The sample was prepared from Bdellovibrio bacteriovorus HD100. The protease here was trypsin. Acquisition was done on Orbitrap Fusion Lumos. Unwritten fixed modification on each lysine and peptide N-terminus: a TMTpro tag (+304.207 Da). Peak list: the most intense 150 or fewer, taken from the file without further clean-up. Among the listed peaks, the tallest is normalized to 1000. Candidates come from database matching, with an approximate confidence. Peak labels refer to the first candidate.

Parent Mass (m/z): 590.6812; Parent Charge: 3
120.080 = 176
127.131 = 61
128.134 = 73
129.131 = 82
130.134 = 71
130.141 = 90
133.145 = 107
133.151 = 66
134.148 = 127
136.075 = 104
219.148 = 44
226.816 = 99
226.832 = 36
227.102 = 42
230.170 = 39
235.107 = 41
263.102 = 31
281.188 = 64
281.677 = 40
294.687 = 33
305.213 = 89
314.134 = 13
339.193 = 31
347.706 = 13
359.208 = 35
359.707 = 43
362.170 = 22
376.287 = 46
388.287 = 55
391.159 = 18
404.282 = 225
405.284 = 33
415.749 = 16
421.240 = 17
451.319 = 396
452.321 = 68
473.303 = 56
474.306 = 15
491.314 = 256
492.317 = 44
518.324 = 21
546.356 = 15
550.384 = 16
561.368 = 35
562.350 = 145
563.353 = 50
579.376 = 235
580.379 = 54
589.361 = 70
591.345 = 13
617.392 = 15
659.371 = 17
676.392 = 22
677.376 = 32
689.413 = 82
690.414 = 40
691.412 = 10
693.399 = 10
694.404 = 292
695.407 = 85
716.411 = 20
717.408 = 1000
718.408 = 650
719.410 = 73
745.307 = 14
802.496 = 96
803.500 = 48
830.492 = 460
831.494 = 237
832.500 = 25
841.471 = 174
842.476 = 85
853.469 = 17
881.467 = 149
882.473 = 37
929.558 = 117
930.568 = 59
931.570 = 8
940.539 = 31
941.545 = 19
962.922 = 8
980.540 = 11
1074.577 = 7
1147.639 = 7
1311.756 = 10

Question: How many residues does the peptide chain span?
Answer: It contains 10 residues.

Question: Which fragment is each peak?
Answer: 451.319 y1 +K, 579.376 y2 +Q, 694.404 y3 +D, 347.706 y3(2+), 841.471 y4 +F, 421.240 y4(2+), 940.539 y5 +V, 404.282 b1 +V, 491.314 b2 +S, 717.408 b4 +PE, 830.492 b5 +I, 929.558 b6 +V, 561.368 y2-H2O, 562.350 y2-NH3, 281.677 y2-NH3(2+), 676.392 y3-H2O, 677.376 y3-NH3, 339.193 y3-NH3(2+), 473.303 b2-H2O, 376.287 a1, 689.413 a4, 802.496 a5, 227.102 PE internal, 235.107 FD-CO internal, 263.102 FD internal, 314.134 SPE internal, 362.170 VFD internal, 391.159 FDQ internal, 120.080 imm(F), 305.213 whole tag, 127.131 reporter ion, 128.134 reporter ion, 129.131 reporter ion, 130.134 reporter ion, 130.141 reporter ion, 133.145 reporter ion, 133.151 reporter ion, 134.148 reporter ion, 405.284 b1+i, 452.321 y1+i, 474.306 b2-H2O+i, 492.317 b2+i, 563.353 y2-NH3+i, 580.379 y2+i, 690.414 a4+i, 691.412 a4+2i, 695.407 y3+i, 718.408 b4+i, 719.410 b4+2i, 803.500 a5+i, 831.494 b5+i, 832.500 b5+2i, 842.476 y4+i, 930.568 b6+i, 931.570 b6+2i, 941.545 y5+i

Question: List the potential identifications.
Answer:
* VSPEIVFDQK (0.99)

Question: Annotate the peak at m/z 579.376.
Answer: What appears at m/z 579.376 is y2, namely the last 2 residues (QK), charge 1+.

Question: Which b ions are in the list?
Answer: b1, b2, b4, b5 and b6.